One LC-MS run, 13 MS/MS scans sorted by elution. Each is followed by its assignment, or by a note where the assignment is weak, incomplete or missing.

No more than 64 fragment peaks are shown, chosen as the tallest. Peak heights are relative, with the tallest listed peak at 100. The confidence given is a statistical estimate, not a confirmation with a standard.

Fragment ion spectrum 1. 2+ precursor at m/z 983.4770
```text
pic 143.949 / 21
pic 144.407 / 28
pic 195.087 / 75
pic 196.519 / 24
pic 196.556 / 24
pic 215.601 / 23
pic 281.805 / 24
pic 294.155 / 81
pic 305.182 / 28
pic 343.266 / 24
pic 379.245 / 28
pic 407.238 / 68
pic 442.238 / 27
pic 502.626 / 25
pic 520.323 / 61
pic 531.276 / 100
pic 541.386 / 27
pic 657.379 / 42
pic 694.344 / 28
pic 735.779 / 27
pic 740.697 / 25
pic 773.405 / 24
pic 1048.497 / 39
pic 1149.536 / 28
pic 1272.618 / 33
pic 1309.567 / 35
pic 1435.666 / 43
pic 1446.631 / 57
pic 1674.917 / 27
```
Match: GHVLLHC(+57.02)TPEQYPESAK, probability 0.99
Error: -1.0 ppm | Source protein: Dimethylarginine dimethylaminohydrolase 1 (DDAH1, A0A671Y2H0) | Residues the ladder does not order: G1-H2, P9-Q11, P13-E14, S15-K17
Peak identities: b2 = 195.09, b3 = 294.16, y3 = 305.18, a4 = 379.25, b4 = 407.24, b5 = 520.32, y5 = 531.28, b6 = 657.38, y6 = 694.34, y9 = 1048.50, y10 = 1149.54, b11 = 1272.62, y11 = 1309.57, b12 = 1435.67, y12 = 1446.63

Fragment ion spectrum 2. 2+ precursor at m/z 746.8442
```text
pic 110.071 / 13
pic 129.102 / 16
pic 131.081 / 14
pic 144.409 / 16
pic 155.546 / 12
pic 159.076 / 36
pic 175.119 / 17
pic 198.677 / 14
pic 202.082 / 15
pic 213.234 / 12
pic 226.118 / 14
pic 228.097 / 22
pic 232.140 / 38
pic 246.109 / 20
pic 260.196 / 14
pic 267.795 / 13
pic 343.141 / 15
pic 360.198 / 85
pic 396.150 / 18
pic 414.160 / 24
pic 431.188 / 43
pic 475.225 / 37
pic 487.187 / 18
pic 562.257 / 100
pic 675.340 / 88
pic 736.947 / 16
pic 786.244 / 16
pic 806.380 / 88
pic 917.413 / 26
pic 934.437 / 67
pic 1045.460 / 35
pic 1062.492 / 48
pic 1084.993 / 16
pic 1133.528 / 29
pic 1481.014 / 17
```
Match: TGSNAQQMLSDQGR, probability 0.99
Error: +0.2 ppm | Source protein: FXYD domain-containing ion transport regulator (LOC115567589, A0A671WIJ5) | Residues the ladder does not order: T1-G2
Peak identities: a2 = 131.08, b2 = 159.08, y1 = 175.12, internal SN = 202.08, b3-H2O = 228.10, y2 = 232.14, b3 = 246.11, y3 = 360.20, b5-NH3 = 414.16, b5 = 431.19, y4 = 475.23, y5 = 562.26, y6 = 675.34, y7 = 806.38, y8-NH3 = 917.41, y8 = 934.44, y9-NH3 = 1045.46, y9 = 1062.49, y10 = 1133.53

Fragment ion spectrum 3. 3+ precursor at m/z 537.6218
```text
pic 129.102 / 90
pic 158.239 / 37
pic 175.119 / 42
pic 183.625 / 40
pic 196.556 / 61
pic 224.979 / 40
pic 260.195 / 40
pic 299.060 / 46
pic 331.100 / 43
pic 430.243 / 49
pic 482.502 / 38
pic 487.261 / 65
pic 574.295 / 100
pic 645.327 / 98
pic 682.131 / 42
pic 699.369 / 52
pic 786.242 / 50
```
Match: KGDGLVEPGLASGPSAR, probability 0.90
Error: +0.7 ppm | Source protein: Peroxisomal bifunctional enzyme (EHHADH, A0A671Z256) | Residues the ladder does not order: K1-E7, P8-L10, P14-A16
Peak identities: y1 = 175.12, y4 = 430.24, y5 = 487.26, y6 = 574.30, y7 = 645.33, b7 = 699.37

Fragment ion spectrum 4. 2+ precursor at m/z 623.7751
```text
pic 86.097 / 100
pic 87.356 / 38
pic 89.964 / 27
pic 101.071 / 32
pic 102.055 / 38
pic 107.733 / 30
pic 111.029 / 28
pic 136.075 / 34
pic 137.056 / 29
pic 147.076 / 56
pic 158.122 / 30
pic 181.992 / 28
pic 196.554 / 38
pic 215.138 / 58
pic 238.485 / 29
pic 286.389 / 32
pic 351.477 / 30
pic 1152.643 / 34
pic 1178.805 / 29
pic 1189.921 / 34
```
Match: none found

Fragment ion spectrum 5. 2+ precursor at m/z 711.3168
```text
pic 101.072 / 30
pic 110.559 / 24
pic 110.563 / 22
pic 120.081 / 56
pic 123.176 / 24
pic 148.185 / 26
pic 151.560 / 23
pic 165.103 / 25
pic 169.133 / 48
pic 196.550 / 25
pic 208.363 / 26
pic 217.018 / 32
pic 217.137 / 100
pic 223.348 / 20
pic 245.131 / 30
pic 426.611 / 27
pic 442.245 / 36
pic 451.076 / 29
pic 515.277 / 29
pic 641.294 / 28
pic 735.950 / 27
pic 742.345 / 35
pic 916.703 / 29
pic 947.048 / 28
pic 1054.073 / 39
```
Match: IMFC(+57.02)QTYAEMK, probability 0.90
Error: +0.1 ppm | Source protein: Cytochrome c oxidase subunit 4 (Cox4b, A0A0F6MX34) | Residues the ladder does not order: I1-M2, F3-Q5, Y7-K11
Peak identities: imm(Q) = 101.07, imm(F) = 120.08, a2 = 217.14, b2 = 245.13, y5 = 641.29, y6 = 742.35

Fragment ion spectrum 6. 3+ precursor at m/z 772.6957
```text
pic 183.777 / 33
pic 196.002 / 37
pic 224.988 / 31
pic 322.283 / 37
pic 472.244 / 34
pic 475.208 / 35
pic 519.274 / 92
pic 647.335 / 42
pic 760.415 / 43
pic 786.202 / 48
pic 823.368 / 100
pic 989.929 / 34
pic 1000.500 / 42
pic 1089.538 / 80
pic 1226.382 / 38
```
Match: EGHQVSNAFEGAAEELQGSEVK, probability 0.60
Peak identities: y5 = 519.27, y6 = 647.34, y7 = 760.42, b8 = 823.37, y9-H2O = 1000.50, y10 = 1089.54

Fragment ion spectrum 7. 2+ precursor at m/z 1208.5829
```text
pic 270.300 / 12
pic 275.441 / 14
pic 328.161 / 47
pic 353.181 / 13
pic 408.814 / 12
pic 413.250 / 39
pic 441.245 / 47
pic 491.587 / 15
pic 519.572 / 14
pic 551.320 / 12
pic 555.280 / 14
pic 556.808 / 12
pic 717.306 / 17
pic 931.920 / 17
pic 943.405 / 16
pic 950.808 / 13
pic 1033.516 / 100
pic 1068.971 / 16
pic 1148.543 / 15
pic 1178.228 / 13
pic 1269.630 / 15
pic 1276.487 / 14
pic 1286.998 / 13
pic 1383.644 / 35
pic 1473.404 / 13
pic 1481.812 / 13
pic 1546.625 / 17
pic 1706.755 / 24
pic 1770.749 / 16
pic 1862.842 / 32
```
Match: AGAQIIGVNC(+57.02)HFDPMTC(+57.02)VQAVK, probability 0.90
Error: +0.6 ppm | Residues the ladder does not order: A1-Q4, G7-V8, N9-F12, P14-K22
Peak identities: b4 = 328.16, a5 = 413.25, b5 = 441.25, internal PMTC(+57.02)VQ = 717.31, y16 2+ = 931.92, y9 = 1033.52, y10 = 1148.54, b13 = 1383.64, y14 = 1706.76, y16 = 1862.84

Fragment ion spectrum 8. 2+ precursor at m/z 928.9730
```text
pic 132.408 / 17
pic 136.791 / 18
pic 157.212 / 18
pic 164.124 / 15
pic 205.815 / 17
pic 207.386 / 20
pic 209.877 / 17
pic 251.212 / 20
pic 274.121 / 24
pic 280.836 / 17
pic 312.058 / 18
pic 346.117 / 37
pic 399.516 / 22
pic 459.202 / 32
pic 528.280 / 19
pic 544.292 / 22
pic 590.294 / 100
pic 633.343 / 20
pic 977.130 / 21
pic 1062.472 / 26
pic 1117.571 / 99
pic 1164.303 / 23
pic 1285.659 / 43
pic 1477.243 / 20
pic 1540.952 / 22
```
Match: no peptide assigned

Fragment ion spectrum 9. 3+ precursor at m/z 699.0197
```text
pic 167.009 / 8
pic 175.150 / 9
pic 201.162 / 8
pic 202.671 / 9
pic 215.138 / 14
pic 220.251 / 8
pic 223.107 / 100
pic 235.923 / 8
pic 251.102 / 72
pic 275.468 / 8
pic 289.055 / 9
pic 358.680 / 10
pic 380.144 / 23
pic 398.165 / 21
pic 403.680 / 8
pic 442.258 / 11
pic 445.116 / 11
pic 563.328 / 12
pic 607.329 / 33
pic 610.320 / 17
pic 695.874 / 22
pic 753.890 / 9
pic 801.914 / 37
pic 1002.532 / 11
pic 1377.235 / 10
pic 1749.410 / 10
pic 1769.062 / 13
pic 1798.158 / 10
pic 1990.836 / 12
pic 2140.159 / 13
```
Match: no peptide assigned

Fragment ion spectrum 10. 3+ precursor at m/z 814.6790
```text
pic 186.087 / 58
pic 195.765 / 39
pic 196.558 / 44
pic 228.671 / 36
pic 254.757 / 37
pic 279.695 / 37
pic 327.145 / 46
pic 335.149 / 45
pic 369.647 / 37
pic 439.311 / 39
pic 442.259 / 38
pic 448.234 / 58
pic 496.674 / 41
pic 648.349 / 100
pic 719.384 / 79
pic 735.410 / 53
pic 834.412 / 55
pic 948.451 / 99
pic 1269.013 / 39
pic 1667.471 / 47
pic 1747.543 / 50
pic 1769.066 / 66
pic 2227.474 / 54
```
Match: GQWGTVC(+57.02)GESWDMNDATVLC(+57.02)R, probability 0.90
Error: -1.9 ppm | Source protein: Soluble scavenger receptor cysteine-rich domain-containing protein SSC5D (LOC115573554, A0A671VY82) | Residues the ladder does not order: G1-Q2, W3-M13, T17-V18, C20-R21
Peak identities: b2 = 186.09, y2 = 335.15, y3 = 448.23, y5 = 648.35, y6 = 719.38, y7 = 834.41, y8 = 948.45

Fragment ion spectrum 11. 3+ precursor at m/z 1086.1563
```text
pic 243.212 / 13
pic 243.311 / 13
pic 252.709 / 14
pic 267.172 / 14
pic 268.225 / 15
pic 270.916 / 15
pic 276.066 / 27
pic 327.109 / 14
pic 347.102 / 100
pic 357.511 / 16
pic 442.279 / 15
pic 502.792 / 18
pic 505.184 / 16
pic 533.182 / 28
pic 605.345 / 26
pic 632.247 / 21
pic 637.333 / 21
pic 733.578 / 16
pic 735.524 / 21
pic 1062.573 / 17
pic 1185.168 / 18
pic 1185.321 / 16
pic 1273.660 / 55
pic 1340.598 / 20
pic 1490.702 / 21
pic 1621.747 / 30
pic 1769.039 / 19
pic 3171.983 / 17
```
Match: C(+57.02)DAWVINSMTESGAIMGC(+57.02)PNAATVDGC(+57.02)LKK, probability 0.90
Error: -0.6 ppm | Residues the ladder does not order: C1-D2, I6-I15, G17-C18, P19-D25, G26-K30
Peak identities: b2 = 276.07, b3 = 347.10, a4 = 505.18, b4 = 533.18, y5 = 605.35, b5 = 632.25, y12 2+ = 637.33, y12 = 1273.66, y14 = 1490.70, y15 = 1621.75

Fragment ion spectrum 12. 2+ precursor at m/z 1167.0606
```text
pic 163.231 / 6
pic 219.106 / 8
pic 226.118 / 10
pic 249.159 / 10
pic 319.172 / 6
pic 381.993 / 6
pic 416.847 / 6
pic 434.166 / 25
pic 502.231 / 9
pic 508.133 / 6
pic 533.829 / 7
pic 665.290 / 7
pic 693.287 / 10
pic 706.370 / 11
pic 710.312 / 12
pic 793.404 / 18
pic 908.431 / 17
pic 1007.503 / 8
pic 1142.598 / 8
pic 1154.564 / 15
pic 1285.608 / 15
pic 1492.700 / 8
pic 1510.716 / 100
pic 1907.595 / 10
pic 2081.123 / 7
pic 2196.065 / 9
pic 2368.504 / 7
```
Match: IYFGNDIPQMFVDSGSAGSSIK, probability 0.90
Error: +0.9 ppm | Source protein: ER lipid raft associated 2 (ERLIN2, A0A671XQF7) | Residues the ladder does not order: I1-D6, P8-Q9, G15-K22
Peak identities: internal PQ = 226.12, a2 = 249.16, internal FGND = 434.17, b6-NH3 = 693.29, y8 = 706.37, b6 = 710.31, y9 = 793.40, y10 = 908.43, y11 = 1007.50, y12 = 1154.56, y13 = 1285.61, y15-H2O = 1492.70, y15 = 1510.72

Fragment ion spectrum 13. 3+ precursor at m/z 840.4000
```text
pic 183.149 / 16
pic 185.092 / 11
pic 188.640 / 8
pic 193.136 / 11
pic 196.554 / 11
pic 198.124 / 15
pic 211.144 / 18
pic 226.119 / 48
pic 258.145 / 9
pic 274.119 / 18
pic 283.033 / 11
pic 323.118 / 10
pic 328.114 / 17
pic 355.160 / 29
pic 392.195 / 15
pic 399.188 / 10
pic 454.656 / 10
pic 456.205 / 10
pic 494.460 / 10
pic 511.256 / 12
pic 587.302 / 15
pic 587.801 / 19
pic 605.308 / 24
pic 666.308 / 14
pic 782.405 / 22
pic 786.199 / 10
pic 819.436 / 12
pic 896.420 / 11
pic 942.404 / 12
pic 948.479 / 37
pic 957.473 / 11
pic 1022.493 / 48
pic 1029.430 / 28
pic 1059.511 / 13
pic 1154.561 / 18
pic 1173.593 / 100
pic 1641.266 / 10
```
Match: GTGGMNDVDISWIPQETLNVMNK, probability 0.60
Peak identities: internal PQE = 355.16, y3 = 392.20, internal PQET = 456.21, y10 2+ = 587.30, y10 2+ isotope = 587.80, y5 = 605.31, y7 = 819.44, b10-H2O = 942.40, y8 = 948.48, b11-H2O = 1029.43, y9-NH3 = 1059.51, y10 = 1173.59

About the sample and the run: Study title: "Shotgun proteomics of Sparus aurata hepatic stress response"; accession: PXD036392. The sample is from Sparus aurata. Sample details: material: liver; trial: net handling; time: 45 days. Proteolytic enzyme: trypsin. Mass spectrometer: Q Exactive.